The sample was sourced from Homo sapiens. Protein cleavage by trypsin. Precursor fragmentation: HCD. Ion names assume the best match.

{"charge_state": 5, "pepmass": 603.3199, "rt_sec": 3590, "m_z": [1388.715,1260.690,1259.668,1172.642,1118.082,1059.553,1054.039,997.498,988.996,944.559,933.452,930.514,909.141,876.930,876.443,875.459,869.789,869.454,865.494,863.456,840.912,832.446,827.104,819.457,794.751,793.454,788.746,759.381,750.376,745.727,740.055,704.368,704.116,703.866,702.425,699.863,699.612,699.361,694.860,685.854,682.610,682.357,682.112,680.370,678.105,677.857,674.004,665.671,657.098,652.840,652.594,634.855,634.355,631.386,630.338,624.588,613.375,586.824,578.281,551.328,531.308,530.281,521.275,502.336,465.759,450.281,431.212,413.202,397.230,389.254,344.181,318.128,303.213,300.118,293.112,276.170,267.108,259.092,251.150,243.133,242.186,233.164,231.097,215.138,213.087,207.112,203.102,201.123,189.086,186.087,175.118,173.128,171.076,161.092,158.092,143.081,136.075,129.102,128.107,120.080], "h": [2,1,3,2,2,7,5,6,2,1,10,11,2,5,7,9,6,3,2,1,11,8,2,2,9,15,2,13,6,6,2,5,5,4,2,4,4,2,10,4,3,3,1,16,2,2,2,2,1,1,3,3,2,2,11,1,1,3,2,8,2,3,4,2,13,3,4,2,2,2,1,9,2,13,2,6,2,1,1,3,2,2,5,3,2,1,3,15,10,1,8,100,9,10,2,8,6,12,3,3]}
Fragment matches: F immonium (120.08), Y immonium (136.08), y1-NH3 (158.09), int. ST-CO (161.09), int. ST-H2O (171.08), a2 (173.13), y1 (175.12), int. NA (186.09), int. ST (189.09), b2 (201.12), int. TE-CO (203.10), int. TE-H2O (213.09), int. EL-CO (215.14), int. TE (231.10), int. KL (242.19), int. EL (243.13), int. HL (251.15), int. EE (259.09), int. EH (267.11), y4^2 (276.17), int. YE (293.11), int. STE-H2O (300.12), y2 (303.21), int. STE (318.13), int. TEL (344.18), int. LFK (389.25), y6^2 (397.23), int. LSTE (431.21), y3 (450.28), y7^2 (465.76), int. LFKL (502.34), y8-H2O^2 (521.28), y8^2 (530.28), y4 (551.33), y9^2 (586.82), y10^2 (630.34), y5 (680.37), y11-H2O^2 (685.85), y11^2 (694.86), y18^3 (745.73), y12-H2O^2 (750.38), y12^2 (759.38), y6 (793.45), y19^3 (794.75), y20^3 (832.45), y13^2 (840.91), y21^3 (875.46), y22^3 (909.14), y7 (930.51), y15^2 (933.45), y16^2 (997.50), y17^2 (1054.04), y8 (1059.55), y18^2 (1118.08), y9 (1172.64), y10 (1259.67), y11 (1388.72)
Hits:
1. SLSTELFKLKNAYEESLEHLETFKR - almost certain
Mods: none | Chemical formula: C136H214N34O43 | Calculated monoisotopic mass: 3011.5604 Da | Explained intensity: 78% | Bonds covered: 22 of 24 | Precursor neutral mass: 3011.563 Da